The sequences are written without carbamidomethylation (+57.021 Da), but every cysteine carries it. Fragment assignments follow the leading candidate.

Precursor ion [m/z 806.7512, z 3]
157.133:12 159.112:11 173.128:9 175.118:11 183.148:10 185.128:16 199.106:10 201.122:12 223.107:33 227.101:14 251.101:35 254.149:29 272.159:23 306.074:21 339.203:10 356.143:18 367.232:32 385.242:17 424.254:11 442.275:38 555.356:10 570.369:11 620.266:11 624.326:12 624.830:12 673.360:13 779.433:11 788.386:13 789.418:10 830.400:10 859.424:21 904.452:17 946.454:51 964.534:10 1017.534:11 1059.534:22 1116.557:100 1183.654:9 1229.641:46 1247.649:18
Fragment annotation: none
Match: no confident match

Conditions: Peptides were generated by digestion with trypsin. Spectrometer: Q Exactive.